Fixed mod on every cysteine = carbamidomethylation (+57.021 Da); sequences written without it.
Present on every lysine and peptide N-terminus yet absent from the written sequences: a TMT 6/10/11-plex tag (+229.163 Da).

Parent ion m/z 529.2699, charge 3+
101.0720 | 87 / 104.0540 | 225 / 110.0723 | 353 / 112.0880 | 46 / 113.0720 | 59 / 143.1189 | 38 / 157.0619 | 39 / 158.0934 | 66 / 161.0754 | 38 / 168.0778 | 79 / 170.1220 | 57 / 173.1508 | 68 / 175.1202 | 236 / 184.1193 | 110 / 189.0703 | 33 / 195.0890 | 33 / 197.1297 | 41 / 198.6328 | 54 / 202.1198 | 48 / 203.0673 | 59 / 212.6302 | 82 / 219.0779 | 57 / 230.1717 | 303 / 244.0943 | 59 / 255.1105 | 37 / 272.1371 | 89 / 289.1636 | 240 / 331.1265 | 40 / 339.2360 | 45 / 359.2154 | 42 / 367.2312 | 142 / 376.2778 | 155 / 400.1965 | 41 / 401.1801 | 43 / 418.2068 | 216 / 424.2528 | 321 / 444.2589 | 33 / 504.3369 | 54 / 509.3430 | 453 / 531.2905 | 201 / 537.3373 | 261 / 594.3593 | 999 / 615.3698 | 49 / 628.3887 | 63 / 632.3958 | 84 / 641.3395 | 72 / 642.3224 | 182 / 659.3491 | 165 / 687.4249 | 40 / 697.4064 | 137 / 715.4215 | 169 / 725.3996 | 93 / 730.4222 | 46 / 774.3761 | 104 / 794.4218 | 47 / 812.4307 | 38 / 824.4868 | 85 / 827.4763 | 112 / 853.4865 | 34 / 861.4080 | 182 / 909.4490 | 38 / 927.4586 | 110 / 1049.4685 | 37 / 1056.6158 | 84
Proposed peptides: {"HGLGMSDQIENR": "99%"}
Mass error: -0.2 ppm
Source protein: Argininosuccinate synthase (argG, Q0JY61)
Position in protein: 271-282
Labelled peaks:
101.0720  immonium Q
104.0540  immonium M
110.0723  immonium H
112.0880  immonium R-NH3
158.0934  y1-NH3
161.0754  int(GM-CO)
175.1202  y1
184.1193  b1²⁺
189.0703  int(GM)
203.0673  int(SD)
212.6302  b2²⁺
230.1717  tag ion
244.0943  int(DQ)
272.1371  y2-NH3
289.1636  y2
331.1265  int(SDQ)
339.2360  a1
367.2312  b1
400.1965  y3-H2O
401.1801  y3-NH3
418.2068  y3
424.2528  b2
509.3430  a3
531.2905  y4
537.3373  b3
594.3593  b4
641.3395  y5-H2O
642.3224  y5-NH3
659.3491  y5
697.4064  a5
725.3996  b5
774.3761  y6
794.4218  b6-H2O
812.4307  b6
861.4080  y7
909.4490  b7-H2O
927.4586  b7
1049.4685  y9

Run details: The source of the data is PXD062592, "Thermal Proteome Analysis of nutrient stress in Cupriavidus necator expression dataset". The sample was prepared from Cupriavidus necator H16. Sample details: strain: H16; material: cells. Proteolysis was carried out with trypsin. These spectra were measured on Q Exactive. These are deconvoluted peaks, so an ion of higher charge, the precursor included, can appear at its 1+ m/z.